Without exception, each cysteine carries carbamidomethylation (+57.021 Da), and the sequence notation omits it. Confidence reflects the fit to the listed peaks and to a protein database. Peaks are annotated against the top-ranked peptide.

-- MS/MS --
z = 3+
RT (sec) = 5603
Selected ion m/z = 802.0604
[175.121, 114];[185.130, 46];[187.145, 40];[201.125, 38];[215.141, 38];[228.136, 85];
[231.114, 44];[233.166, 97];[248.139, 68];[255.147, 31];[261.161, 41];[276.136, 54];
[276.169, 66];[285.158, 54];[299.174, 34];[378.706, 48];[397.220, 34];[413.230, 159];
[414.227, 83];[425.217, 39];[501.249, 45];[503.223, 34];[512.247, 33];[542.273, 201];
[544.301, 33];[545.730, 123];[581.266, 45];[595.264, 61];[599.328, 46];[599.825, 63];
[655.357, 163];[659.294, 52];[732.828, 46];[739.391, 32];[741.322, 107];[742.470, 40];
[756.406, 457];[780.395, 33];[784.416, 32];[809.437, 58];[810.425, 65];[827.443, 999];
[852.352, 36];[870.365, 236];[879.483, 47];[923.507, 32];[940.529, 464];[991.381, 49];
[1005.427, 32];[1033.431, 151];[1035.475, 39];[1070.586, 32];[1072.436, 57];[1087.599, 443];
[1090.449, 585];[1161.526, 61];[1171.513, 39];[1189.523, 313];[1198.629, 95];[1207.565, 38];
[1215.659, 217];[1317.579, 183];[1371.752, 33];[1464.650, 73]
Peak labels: 175.121 = y1 +R, 276.169 = y2 +T, 413.230 = y3 +H, 542.273 = y4 +E, 655.357 = y5 +I, 756.406 = y6 +T, 378.706 = y6^2, 827.443 = y7 +A, 414.227 = y7^2, 940.529 = y8 +I, 1087.599 = y9 +F, 544.301 = y9^2, 1215.659 = y10 +Q, 1371.752 = y12 +GV, 201.125 = b2 +VT, 425.217 = b4 +SH, 512.247 = b5 +S, 741.322 = b7 +ND, 870.365 = b8 +E, 1033.431 = b9 +Y, 1090.449 = b10 +G, 545.730 = b10^2, 1189.523 = b11 +V, 595.264 = b11^2, 1317.579 = b12 +Q, 659.294 = b12^2, 1464.650 = b13 +F, 732.828 = b13^2, 809.437 = y7-18, 923.507 = y8-17, 1198.629 = y10-17, 599.328 = y10-18^2, 599.825 = y10-17^2, 852.352 = b8-18, 1072.436 = b10-18, 1171.513 = b11-18, 397.220 = a4, 1161.526 = a11, 185.130 = IA internal, 187.145 = TI-28 internal, 215.141 = TI internal, 228.136 = VQ internal, 233.166 = FI-28 internal, 248.139 = QF-28 internal, 261.161 = FI internal, 276.136 = QF internal, 285.158 = GVQ internal
Interpretation: VTSHSNDEYGVQFIATIEHTR [99%]
Chemical formula: C104H158N30O36
Theoretical neutral mass: 2403.1455 Da
Mass error: +5.8 ppm
Bond coverage: 17 of 20
Precursor neutral mass: 2403.159 Da
Residues the ladder does not order: V1-T2, S3-H4, N6-D7

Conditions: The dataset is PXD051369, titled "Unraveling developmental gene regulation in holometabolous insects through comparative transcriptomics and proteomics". This one is from Bombyx mori. Conditions of this sample: material: whole animal; time: egg, freshly laid (white); stage: egg. The digest was prepared with trypsin. Mass spectrometer: Orbitrap Exploris 480. Fragmentation method: HCD.